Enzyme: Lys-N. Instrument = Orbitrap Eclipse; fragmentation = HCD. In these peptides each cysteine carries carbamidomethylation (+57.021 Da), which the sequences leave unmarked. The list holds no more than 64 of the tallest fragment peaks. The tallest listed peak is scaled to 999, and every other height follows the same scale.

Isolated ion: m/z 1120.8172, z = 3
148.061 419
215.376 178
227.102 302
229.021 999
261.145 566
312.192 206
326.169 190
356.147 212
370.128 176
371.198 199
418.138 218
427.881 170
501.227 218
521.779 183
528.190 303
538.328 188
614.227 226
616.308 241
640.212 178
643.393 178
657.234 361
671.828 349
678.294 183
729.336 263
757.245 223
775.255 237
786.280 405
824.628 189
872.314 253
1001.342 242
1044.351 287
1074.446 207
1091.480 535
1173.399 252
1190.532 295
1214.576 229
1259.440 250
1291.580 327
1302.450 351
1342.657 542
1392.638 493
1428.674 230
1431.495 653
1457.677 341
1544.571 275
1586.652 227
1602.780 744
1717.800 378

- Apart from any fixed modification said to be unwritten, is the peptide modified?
  No.

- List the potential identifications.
  GDPEEEEEEEEELVDPLTTVREQCEQLE
How sure: confident, 99%

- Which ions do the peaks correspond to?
  148.061 = y1 | 227.102 = internal PE | 261.145 = y2 | 312.192 = internal PLT | 326.169 = internal DPL | 356.147 = internal PEE | 371.198 = y3-H2O | 418.138 = internal EQC | 501.227 = y4-NH3 | 528.190 = b5 | 614.227 = internal PEEEE | 657.234 = b6 | 786.280 = b7 | 1044.351 = b9 | 1074.446 = y8-NH3 | 1091.480 = y8 | 1173.399 = b10 | 1190.532 = y9 | 1214.576 = y20-H2O^2 | 1291.580 = y10 | 1302.450 = b11 | 1392.638 = y11 | 1431.495 = b12 | 1544.571 = b13 | 1602.780 = y13 | 1717.800 = y14